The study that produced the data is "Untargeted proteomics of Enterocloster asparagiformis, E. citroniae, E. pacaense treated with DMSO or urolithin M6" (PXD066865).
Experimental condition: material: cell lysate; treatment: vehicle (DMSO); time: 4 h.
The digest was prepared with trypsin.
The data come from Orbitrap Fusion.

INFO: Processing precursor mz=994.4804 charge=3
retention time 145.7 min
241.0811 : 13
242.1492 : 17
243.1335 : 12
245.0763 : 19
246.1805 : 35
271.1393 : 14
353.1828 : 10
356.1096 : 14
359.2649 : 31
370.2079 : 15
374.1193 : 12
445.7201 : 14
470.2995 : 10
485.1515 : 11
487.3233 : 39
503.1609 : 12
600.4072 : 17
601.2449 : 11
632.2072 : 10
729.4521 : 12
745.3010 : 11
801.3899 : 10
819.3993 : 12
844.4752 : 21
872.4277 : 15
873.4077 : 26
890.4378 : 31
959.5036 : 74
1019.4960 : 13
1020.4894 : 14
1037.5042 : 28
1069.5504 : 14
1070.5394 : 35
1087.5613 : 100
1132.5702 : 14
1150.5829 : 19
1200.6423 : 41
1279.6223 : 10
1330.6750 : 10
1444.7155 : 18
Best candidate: QAAVSFSQAFIEEEDEIQDDEIQIVK 99%
Formula: C130H201N31O49; Theoretical neutral mass: 2980.4189 Da; Intensity explained: 89%; Source protein: Ribosome hibernation promoting factor (raiA, A0A3E2V4D5); Neutral mass: 2980.419 Da; Order not shown by the fragments: Q1-A3, S5-Q8, D15-E16, V25-K26
Interpreted peaks:
- 242.1492: internal IQ
- 243.1335: internal IE
- 245.0763: internal ED
- 246.1805: y2
- 271.1393: b3
- 353.1828: b4-NH3
- 356.1096: internal EED-H2O
- 359.2649: y3
- 370.2079: b4
- 374.1193: internal EED
- 470.2995: y4-NH3
- 487.3233: y4
- 503.1609: internal EEED
- 600.4072: y5
- 729.4521: y6
- 801.3899: b8-H2O
- 819.3993: b8
- 844.4752: y7
- 872.4277: b9-H2O
- 873.4077: b9-NH3
- 890.4378: b9
- 959.5036: y8
- 1019.4960: b10-H2O
- 1037.5042: b10
- 1069.5504: y9-H2O
- 1070.5394: y9-NH3
- 1087.5613: y9
- 1132.5702: b11-H2O
- 1150.5829: b11
- 1200.6423: y10
- 1279.6223: b12
- 1444.7155: y12